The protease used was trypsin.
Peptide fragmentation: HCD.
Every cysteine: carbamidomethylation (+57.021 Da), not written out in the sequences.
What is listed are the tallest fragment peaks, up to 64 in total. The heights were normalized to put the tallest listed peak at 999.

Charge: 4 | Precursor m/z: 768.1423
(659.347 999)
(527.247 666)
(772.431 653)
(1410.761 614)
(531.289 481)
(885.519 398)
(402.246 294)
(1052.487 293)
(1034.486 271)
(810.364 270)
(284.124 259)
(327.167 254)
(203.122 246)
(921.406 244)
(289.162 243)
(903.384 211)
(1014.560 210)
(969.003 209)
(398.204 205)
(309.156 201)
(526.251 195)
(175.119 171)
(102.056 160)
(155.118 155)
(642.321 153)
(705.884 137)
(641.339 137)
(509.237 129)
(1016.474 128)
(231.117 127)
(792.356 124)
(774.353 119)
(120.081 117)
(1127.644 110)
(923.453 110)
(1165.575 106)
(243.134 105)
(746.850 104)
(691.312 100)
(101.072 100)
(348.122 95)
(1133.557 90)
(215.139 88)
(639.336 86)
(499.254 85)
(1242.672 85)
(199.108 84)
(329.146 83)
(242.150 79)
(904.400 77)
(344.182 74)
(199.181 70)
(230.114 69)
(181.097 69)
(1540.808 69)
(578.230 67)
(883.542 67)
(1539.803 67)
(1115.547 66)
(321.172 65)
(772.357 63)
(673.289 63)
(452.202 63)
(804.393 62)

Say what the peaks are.
175.119 [y(1) +R] | 289.162 [y(2) +N] | 402.246 [y(3) +L] | 531.289 [y(4) +E] | 659.347 [y(5) +Q] | 772.431 [y(6) +L] | 885.519 [y(7) +L] | 1014.560 [y(8) +E] | 1127.644 [y(9) +L] | 1242.672 [y(10) +D] | 1410.761 [y(12) +PA] | 705.884 [y(12)++] | 1539.803 [y(13) +E] | 969.003 [y(17)++] | 231.117 [b(2) +VM] | 578.230 [b(5) +SEM] | 691.312 [b(6) +L] | 792.356 [b(7) +T] | 921.406 [b(8) +E] | 1034.486 [b(9) +L] | 1133.557 [b(10) +V] | 641.339 [y(5)-H2O] | 642.321 [y(5)-NH3] | 321.172 [y(5)-H2O++] | 774.353 [b(7)-H2O] | 1016.474 [b(9)-H2O] | 1115.547 [b(10)-H2O] | 203.122 [a(2)] | 181.097 [int. PT-H2O] | 199.108 [int. PT] | 215.139 [int. LT] | 230.114 [int. TQ] | 242.150 [int. LQ] | 243.134 [int. EL] | 284.124 [int. PAD] | 309.156 [int. PTQ-H2O] | 327.167 [int. PTQ] | 329.146 [int. QAE] | 344.182 [int. LTE] | 348.122 [int. MSE] | 398.204 [int. PTQA] | 526.251 [int. PADLE] | 527.247 [int. PTQAE] | 639.336 [int. PADLEL] | 101.072 [Q immonium] | 102.056 [E immonium] | 1540.808 [y(13) isotope]

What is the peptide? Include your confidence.
VMSEMLTELVPTQAEPADLELLQELNR 99%

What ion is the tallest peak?
The ion observed at m/z 659.347 is y(5). It represents the last 5 residues (QELNR), charge 1+.

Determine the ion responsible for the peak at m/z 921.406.
m/z 921.406 = b(8); the first 8 residues (VMSEMLTE), charge 1+.